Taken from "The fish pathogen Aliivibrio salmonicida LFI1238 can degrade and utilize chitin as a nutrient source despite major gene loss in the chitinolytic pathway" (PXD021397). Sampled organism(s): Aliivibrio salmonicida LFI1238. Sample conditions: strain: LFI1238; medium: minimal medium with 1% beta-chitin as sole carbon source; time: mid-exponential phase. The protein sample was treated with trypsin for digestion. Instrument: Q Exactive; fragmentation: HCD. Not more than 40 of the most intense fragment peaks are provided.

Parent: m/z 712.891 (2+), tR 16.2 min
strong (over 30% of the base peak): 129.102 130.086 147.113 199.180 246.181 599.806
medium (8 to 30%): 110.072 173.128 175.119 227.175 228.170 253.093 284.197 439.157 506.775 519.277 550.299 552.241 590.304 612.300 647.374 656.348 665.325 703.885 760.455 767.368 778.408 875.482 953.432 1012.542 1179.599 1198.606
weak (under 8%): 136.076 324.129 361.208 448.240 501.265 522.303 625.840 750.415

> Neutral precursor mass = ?
Mass (neutral) 1423.767 Da, computed as (m/z − 1.00728) × 2.

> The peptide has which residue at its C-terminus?
Lysine [K].

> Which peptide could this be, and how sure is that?
LLGEHDIKASDVK
How sure: 99%

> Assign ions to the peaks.
  110.072 imm. H
  129.102 y1-H2O
  130.086 y1-NH3
  147.113 y1
  199.180 a2
  227.175 b2
  228.170 y2-H2O
  246.181 y2
  253.093 int(HD)
  284.197 b3
  324.129 int(GEH)
  361.208 y3
  439.157 int(GEHD)
  448.240 y4
  501.265 y5-H2O
  506.775 y9++
  519.277 y5
  522.303 a5
  550.299 b5
  590.304 b11++
  599.806 y11++
  647.374 y6
  656.348 y12++
  665.325 b6
  703.885 p-H2O++
  750.415 a7
  760.455 y7
  778.408 b7
  875.482 y8
  1012.542 y9
  1179.599 b11
  1198.606 y11

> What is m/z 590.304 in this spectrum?
At m/z 590.304 the ion is b11++, which denotes the first 11 residues (LLGEHDIKASD), charge 2+.